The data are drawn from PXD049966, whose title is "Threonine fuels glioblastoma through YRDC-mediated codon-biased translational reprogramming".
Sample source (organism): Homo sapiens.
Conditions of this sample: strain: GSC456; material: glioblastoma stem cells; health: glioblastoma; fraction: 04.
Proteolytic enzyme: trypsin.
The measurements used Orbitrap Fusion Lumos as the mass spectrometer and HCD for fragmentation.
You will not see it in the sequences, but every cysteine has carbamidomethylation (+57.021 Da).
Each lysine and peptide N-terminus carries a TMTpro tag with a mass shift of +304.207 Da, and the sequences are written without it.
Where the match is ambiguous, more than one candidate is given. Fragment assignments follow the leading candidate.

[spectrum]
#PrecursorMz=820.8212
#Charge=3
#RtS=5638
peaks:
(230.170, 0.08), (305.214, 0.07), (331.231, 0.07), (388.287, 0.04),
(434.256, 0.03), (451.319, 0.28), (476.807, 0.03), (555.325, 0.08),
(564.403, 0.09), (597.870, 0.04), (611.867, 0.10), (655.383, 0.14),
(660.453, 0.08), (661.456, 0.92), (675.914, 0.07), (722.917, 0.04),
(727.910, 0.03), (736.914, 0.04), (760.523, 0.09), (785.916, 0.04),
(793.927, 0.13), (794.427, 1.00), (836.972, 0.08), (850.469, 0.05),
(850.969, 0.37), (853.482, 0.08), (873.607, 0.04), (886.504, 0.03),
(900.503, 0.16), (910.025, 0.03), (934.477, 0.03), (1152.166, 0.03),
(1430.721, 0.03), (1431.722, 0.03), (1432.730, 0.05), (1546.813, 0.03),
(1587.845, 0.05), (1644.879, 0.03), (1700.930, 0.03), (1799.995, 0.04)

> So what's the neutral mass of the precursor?
Result 2459.442 Da; calc: (m/z − 1.00728) × 3.

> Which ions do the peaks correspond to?
y1 451.319, y2 564.403, y3 661.456, y3++ 331.231, y4 760.523, y5 873.607, b1 434.256, b4++ 555.325, b5++ 611.867, b6++ 655.383, b7++ 736.914, b8 1587.845, b8++ 794.427, b9 1700.930, b9++ 850.969, b10 1799.995, b10++ 900.503, b7-H2O++ 727.910, b8-NH3++ 785.916, intact tag 305.214

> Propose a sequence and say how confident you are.
EKENLSYDLVPLK - 99%

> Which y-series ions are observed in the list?
y1, y2, y3, y4 and y5.

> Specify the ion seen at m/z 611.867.
The peak at m/z 611.867 is b5++: the first 5 residues (EKENL), charge 2+.

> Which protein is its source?
Heat shock protein 105 kDa (HSPH1, Q92598), residues 83 to 95.